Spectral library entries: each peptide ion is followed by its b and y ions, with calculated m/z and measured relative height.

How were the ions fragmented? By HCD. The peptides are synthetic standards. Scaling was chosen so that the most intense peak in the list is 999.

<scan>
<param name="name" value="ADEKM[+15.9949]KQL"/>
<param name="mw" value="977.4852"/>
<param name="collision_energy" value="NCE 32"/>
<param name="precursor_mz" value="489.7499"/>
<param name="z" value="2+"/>
<peaks>
<Peak Mz="132.102" y="290" label="y1"/>
<Peak Mz="187.071" y="999" label="b2"/>
<Peak Mz="260.160" y="180" label="y2"/>
<Peak Mz="332.197" y="110" label="y5^2"/>
<Peak Mz="388.255" y="200" label="y3"/>
<Peak Mz="396.718" y="589" label="y6^2"/>
<Peak Mz="424.203" y="649" label="b7^2"/>
<Peak Mz="444.209" y="250" label="b4"/>
<Peak Mz="454.231" y="320" label="y7^2"/>
<Peak Mz="535.291" y="260" label="y4"/>
<Peak Mz="591.244" y="350" label="b5"/>
<Peak Mz="663.386" y="280" label="y5"/>
<Peak Mz="719.339" y="669" label="b6"/>
<Peak Mz="792.428" y="150" label="y6"/>
<Peak Mz="847.398" y="130" label="b7"/>
</peaks>
</scan>

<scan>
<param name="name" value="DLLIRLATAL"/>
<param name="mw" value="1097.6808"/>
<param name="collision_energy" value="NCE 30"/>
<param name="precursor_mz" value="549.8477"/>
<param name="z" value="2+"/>
<peaks>
<Peak Mz="132.102" y="609" label="y1"/>
<Peak Mz="203.139" y="470" label="y2"/>
<Peak Mz="229.118" y="869" label="b2"/>
<Peak Mz="304.187" y="130" label="y3"/>
<Peak Mz="342.202" y="300" label="b3"/>
<Peak Mz="375.224" y="30" label="y4"/>
<Peak Mz="398.258" y="50" label="b7^2"/>
<Peak Mz="435.792" y="30" label="y8^2"/>
<Peak Mz="448.782" y="60" label="b8^2"/>
<Peak Mz="611.388" y="140" label="b5"/>
<Peak Mz="644.409" y="470" label="y6"/>
<Peak Mz="724.472" y="100" label="b6"/>
<Peak Mz="757.493" y="949" label="y7"/>
<Peak Mz="795.509" y="549" label="b7"/>
<Peak Mz="870.577" y="999" label="y8"/>
<Peak Mz="896.556" y="559" label="b8"/>
<Peak Mz="967.594" y="639" label="b9"/>
</peaks>
</scan>

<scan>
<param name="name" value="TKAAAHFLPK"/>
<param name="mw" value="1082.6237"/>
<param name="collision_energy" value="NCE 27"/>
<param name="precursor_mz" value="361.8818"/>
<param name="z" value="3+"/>
<peaks>
<Peak Mz="147.113" y="270" label="y1"/>
<Peak Mz="230.150" y="120" label="b2"/>
<Peak Mz="244.166" y="999" label="y2"/>
<Peak Mz="290.664" y="190" label="b6^2"/>
<Peak Mz="301.187" y="30" label="b3"/>
<Peak Mz="321.192" y="320" label="y5^2"/>
<Peak Mz="356.711" y="310" label="y6^2"/>
<Peak Mz="357.250" y="140" label="y3"/>
<Peak Mz="364.198" y="200" label="b7^2"/>
<Peak Mz="372.224" y="20" label="b4"/>
<Peak Mz="392.229" y="330" label="y7^2"/>
<Peak Mz="420.740" y="120" label="b8^2"/>
<Peak Mz="427.748" y="919" label="y8^2"/>
<Peak Mz="443.261" y="90" label="b5"/>
<Peak Mz="469.266" y="90" label="b9^2"/>
<Peak Mz="504.318" y="210" label="y4"/>
<Peak Mz="580.320" y="110" label="b6"/>
<Peak Mz="641.377" y="100" label="y5"/>
<Peak Mz="712.414" y="130" label="y6"/>
<Peak Mz="727.389" y="40" label="b7"/>
<Peak Mz="783.451" y="50" label="y7"/>
<Peak Mz="840.473" y="40" label="b8"/>
<Peak Mz="854.488" y="30" label="y8"/>
</peaks>
</scan>

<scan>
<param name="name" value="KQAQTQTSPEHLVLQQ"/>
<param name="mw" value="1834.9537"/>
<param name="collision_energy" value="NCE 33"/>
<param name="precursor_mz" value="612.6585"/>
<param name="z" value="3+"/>
<peaks>
<Peak Mz="110.071" y="200" label="immonium H"/>
<Peak Mz="147.076" y="999" label="y1"/>
<Peak Mz="257.161" y="30" label="b2"/>
<Peak Mz="275.135" y="80" label="y2"/>
<Peak Mz="279.156" y="10" label="b5^2"/>
<Peak Mz="328.198" y="30" label="b3"/>
<Peak Mz="388.219" y="20" label="y3"/>
<Peak Mz="393.709" y="30" label="b7^2"/>
<Peak Mz="456.257" y="40" label="b4"/>
<Peak Mz="557.304" y="40" label="b5"/>
<Peak Mz="618.802" y="519" label="b11^2"/>
<Peak Mz="675.344" y="400" label="b12^2"/>
<Peak Mz="685.363" y="40" label="b6"/>
<Peak Mz="724.878" y="280" label="b13^2"/>
<Peak Mz="781.420" y="100" label="b14^2"/>
<Peak Mz="786.410" y="30" label="b7"/>
<Peak Mz="845.450" y="50" label="b15^2"/>
<Peak Mz="873.442" y="40" label="b8"/>
<Peak Mz="963.526" y="20" label="y8"/>
<Peak Mz="1099.538" y="70" label="b10"/>
</peaks>
</scan>

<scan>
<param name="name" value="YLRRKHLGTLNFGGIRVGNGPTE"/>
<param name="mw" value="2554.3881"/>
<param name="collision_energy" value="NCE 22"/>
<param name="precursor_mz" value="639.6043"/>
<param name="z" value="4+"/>
<peaks>
<Peak Mz="148.060" y="703" label="y1"/>
<Peak Mz="346.161" y="111" label="y3"/>
<Peak Mz="403.182" y="74" label="y4"/>
<Peak Mz="500.625" y="74" label="b12^3"/>
<Peak Mz="519.632" y="111" label="b13^3"/>
<Peak Mz="538.639" y="74" label="b14^3"/>
<Peak Mz="576.334" y="37" label="b15^3"/>
<Peak Mz="628.367" y="370" label="b16^3"/>
<Peak Mz="661.390" y="148" label="b17^3"/>
<Peak Mz="673.315" y="74" label="y7"/>
<Peak Mz="676.899" y="148" label="b11^2"/>
<Peak Mz="680.397" y="111" label="b18^3"/>
<Peak Mz="718.412" y="333" label="b19^3"/>
<Peak Mz="737.419" y="888" label="b20^3"/>
<Peak Mz="750.433" y="37" label="b12^2"/>
<Peak Mz="798.116" y="481" label="y22^3"/>
<Peak Mz="803.452" y="999" label="b22^3"/>
<Peak Mz="807.455" y="74" label="b14^2"/>
<Peak Mz="829.416" y="74" label="y8"/>
</peaks>
</scan>

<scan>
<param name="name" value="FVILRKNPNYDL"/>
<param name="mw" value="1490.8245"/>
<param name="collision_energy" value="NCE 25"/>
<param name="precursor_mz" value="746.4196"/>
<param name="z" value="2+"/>
<peaks>
<Peak Mz="247.144" y="180" label="b2"/>
<Peak Mz="360.228" y="70" label="b3"/>
<Peak Mz="410.192" y="20" label="y3"/>
<Peak Mz="524.235" y="20" label="y4"/>
<Peak Mz="541.827" y="160" label="b9^2"/>
<Peak Mz="566.809" y="40" label="y9^2"/>
<Peak Mz="621.288" y="360" label="y5"/>
<Peak Mz="623.351" y="500" label="y10^2"/>
<Peak Mz="629.413" y="60" label="b5"/>
<Peak Mz="680.872" y="999" label="b11^2"/>
<Peak Mz="735.331" y="110" label="y6"/>
<Peak Mz="757.508" y="200" label="b6"/>
<Peak Mz="863.426" y="40" label="y7"/>
<Peak Mz="871.551" y="420" label="b7"/>
<Peak Mz="968.604" y="10" label="b8"/>
<Peak Mz="1019.527" y="60" label="y8"/>
<Peak Mz="1082.647" y="50" label="b9"/>
<Peak Mz="1132.611" y="70" label="y9"/>
<Peak Mz="1245.695" y="100" label="y10"/>
</peaks>
</scan>

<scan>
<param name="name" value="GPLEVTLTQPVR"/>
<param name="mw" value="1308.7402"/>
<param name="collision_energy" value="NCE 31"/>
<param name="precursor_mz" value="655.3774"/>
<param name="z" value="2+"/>
<peaks>
<Peak Mz="155.081" y="450" label="b2"/>
<Peak Mz="175.119" y="90" label="y1"/>
<Peak Mz="268.166" y="260" label="b3"/>
<Peak Mz="371.240" y="230" label="y3"/>
<Peak Mz="397.208" y="300" label="b4"/>
<Peak Mz="496.277" y="90" label="b5"/>
<Peak Mz="499.299" y="120" label="y4"/>
<Peak Mz="597.324" y="40" label="b6"/>
<Peak Mz="600.346" y="400" label="y5"/>
<Peak Mz="626.867" y="20" label="y11^2"/>
<Peak Mz="710.408" y="20" label="b7"/>
<Peak Mz="713.430" y="300" label="y6"/>
<Peak Mz="814.478" y="999" label="y7"/>
<Peak Mz="913.547" y="619" label="y8"/>
<Peak Mz="939.515" y="40" label="b9"/>
<Peak Mz="1042.589" y="420" label="y9"/>
<Peak Mz="1155.673" y="150" label="y10"/>
</peaks>
</scan>

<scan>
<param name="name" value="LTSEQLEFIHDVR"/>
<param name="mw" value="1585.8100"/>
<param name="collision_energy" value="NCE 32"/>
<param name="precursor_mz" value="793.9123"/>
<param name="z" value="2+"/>
<peaks>
<Peak Mz="175.119" y="180" label="y1"/>
<Peak Mz="215.139" y="160" label="b2"/>
<Peak Mz="274.187" y="999" label="y2"/>
<Peak Mz="302.171" y="20" label="b3"/>
<Peak Mz="389.214" y="190" label="y3"/>
<Peak Mz="431.214" y="70" label="b4"/>
<Peak Mz="514.780" y="20" label="y8^2"/>
<Peak Mz="526.273" y="420" label="y4"/>
<Peak Mz="559.272" y="110" label="b5"/>
<Peak Mz="578.809" y="40" label="y9^2"/>
<Peak Mz="639.357" y="250" label="y5"/>
<Peak Mz="643.330" y="40" label="y10^2"/>
<Peak Mz="672.356" y="40" label="b6"/>
<Peak Mz="686.846" y="140" label="y11^2"/>
<Peak Mz="737.370" y="120" label="y12^2"/>
<Peak Mz="786.426" y="450" label="y6"/>
<Peak Mz="801.399" y="30" label="b7"/>
<Peak Mz="915.468" y="629" label="y7"/>
<Peak Mz="948.467" y="30" label="b8"/>
<Peak Mz="1028.552" y="480" label="y8"/>
<Peak Mz="1061.551" y="10" label="b9"/>
<Peak Mz="1156.611" y="250" label="y9"/>
<Peak Mz="1198.610" y="20" label="b10"/>
<Peak Mz="1285.654" y="90" label="y10"/>
<Peak Mz="1313.637" y="70" label="b11"/>
<Peak Mz="1372.686" y="230" label="y11"/>
<Peak Mz="1473.733" y="20" label="y12"/>
</peaks>
</scan>

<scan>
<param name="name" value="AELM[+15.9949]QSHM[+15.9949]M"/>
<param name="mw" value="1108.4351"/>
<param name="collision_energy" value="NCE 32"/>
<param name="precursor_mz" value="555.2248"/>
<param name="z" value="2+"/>
<peaks>
<Peak Mz="150.058" y="320" label="y1"/>
<Peak Mz="201.087" y="999" label="b2"/>
<Peak Mz="297.094" y="90" label="y2"/>
<Peak Mz="314.171" y="370" label="b3"/>
<Peak Mz="398.643" y="90" label="y6^2"/>
<Peak Mz="434.153" y="110" label="y3"/>
<Peak Mz="455.185" y="170" label="y7^2"/>
<Peak Mz="461.206" y="50" label="b4"/>
<Peak Mz="521.185" y="140" label="y4"/>
<Peak Mz="649.243" y="170" label="y5"/>
<Peak Mz="796.279" y="480" label="y6"/>
<Peak Mz="909.363" y="330" label="y7"/>
</peaks>
</scan>

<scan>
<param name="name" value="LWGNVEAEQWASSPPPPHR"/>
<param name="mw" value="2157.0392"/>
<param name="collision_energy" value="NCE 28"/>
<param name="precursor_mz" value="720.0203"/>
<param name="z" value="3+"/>
<peaks>
<Peak Mz="175.119" y="110" label="y1"/>
<Peak Mz="253.645" y="60" label="y4^2"/>
<Peak Mz="300.171" y="210" label="b2"/>
<Peak Mz="302.172" y="100" label="y5^2"/>
<Peak Mz="350.698" y="450" label="y6^2"/>
<Peak Mz="357.192" y="30" label="b3"/>
<Peak Mz="394.214" y="40" label="y7^2"/>
<Peak Mz="409.231" y="70" label="y3"/>
<Peak Mz="471.235" y="60" label="b4"/>
<Peak Mz="506.283" y="160" label="y4"/>
<Peak Mz="570.303" y="80" label="b5"/>
<Peak Mz="603.336" y="380" label="y5"/>
<Peak Mz="694.839" y="30" label="y12^2"/>
<Peak Mz="699.346" y="80" label="b6"/>
<Peak Mz="700.389" y="999" label="y6"/>
<Peak Mz="770.383" y="40" label="b7"/>
<Peak Mz="787.421" y="230" label="y7"/>
<Peak Mz="794.879" y="60" label="y14^2"/>
<Peak Mz="844.413" y="20" label="y15^2"/>
<Peak Mz="874.453" y="440" label="y8"/>
<Peak Mz="899.426" y="40" label="b8"/>
<Peak Mz="901.434" y="40" label="y16^2"/>
<Peak Mz="929.945" y="240" label="y17^2"/>
<Peak Mz="945.490" y="210" label="y9"/>
<Peak Mz="1022.985" y="70" label="y18^2"/>
<Peak Mz="1027.484" y="190" label="b9"/>
<Peak Mz="1131.569" y="90" label="y10"/>
<Peak Mz="1213.564" y="20" label="b10"/>
<Peak Mz="1259.628" y="20" label="y11"/>
<Peak Mz="1284.601" y="20" label="b11"/>
<Peak Mz="1459.708" y="30" label="y13"/>
</peaks>
</scan>

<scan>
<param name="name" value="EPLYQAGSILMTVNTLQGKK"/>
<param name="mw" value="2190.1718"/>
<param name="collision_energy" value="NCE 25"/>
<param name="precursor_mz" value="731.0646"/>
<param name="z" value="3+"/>
<peaks>
<Peak Mz="147.113" y="30" label="y1"/>
<Peak Mz="227.103" y="10" label="b2"/>
<Peak Mz="332.229" y="30" label="y3"/>
<Peak Mz="340.187" y="10" label="b3"/>
<Peak Mz="394.735" y="10" label="y7^2"/>
<Peak Mz="444.269" y="20" label="y8^2"/>
<Peak Mz="460.288" y="20" label="y4"/>
<Peak Mz="494.793" y="30" label="y9^2"/>
<Peak Mz="503.250" y="10" label="b4"/>
<Peak Mz="560.313" y="40" label="y10^2"/>
<Peak Mz="616.855" y="40" label="y11^2"/>
<Peak Mz="631.309" y="20" label="b5"/>
<Peak Mz="673.397" y="20" label="y12^2"/>
<Peak Mz="674.420" y="20" label="y6"/>
<Peak Mz="702.346" y="60" label="b6"/>
<Peak Mz="716.913" y="40" label="y13^2"/>
<Peak Mz="745.424" y="519" label="y14^2"/>
<Peak Mz="780.943" y="999" label="y15^2"/>
<Peak Mz="788.462" y="80" label="y7"/>
<Peak Mz="844.972" y="799" label="y16^2"/>
<Peak Mz="846.399" y="20" label="b8"/>
<Peak Mz="887.531" y="40" label="y8"/>
<Peak Mz="926.503" y="270" label="y17^2"/>
<Peak Mz="959.483" y="30" label="b9"/>
<Peak Mz="983.046" y="120" label="y18^2"/>
<Peak Mz="988.579" y="70" label="y9"/>
<Peak Mz="1072.567" y="20" label="b10"/>
<Peak Mz="1119.619" y="70" label="y10"/>
<Peak Mz="1232.703" y="30" label="y11"/>
</peaks>
</scan>

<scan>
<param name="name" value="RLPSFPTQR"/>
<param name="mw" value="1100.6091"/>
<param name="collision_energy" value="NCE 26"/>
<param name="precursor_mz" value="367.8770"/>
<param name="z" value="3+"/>
<peaks>
<Peak Mz="175.119" y="50" label="y1"/>
<Peak Mz="251.143" y="529" label="y4^2"/>
<Peak Mz="270.192" y="100" label="b2"/>
<Peak Mz="303.178" y="70" label="y2"/>
<Peak Mz="368.193" y="20" label="y6^2"/>
<Peak Mz="404.225" y="280" label="y3"/>
<Peak Mz="454.277" y="859" label="b4"/>
<Peak Mz="501.278" y="999" label="y4"/>
<Peak Mz="601.346" y="320" label="b5"/>
<Peak Mz="648.346" y="20" label="y5"/>
</peaks>
</scan>

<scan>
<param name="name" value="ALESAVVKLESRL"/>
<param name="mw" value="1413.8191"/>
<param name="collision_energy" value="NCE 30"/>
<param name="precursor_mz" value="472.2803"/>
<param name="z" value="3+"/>
<peaks>
<Peak Mz="185.128" y="230" label="b2"/>
<Peak Mz="314.171" y="20" label="b3"/>
<Peak Mz="373.232" y="70" label="y6^2"/>
<Peak Mz="375.235" y="100" label="y3"/>
<Peak Mz="422.766" y="100" label="y7^2"/>
<Peak Mz="472.300" y="110" label="y8^2"/>
<Peak Mz="504.278" y="120" label="y4"/>
<Peak Mz="507.819" y="120" label="y9^2"/>
<Peak Mz="551.335" y="410" label="y10^2"/>
<Peak Mz="615.856" y="999" label="y11^2"/>
<Peak Mz="617.362" y="250" label="y5"/>
<Peak Mz="672.398" y="120" label="y12^2"/>
<Peak Mz="745.457" y="250" label="y6"/>
<Peak Mz="844.525" y="210" label="y7"/>
<Peak Mz="943.594" y="30" label="y8"/>
<Peak Mz="1014.631" y="20" label="y9"/>
</peaks>
</scan>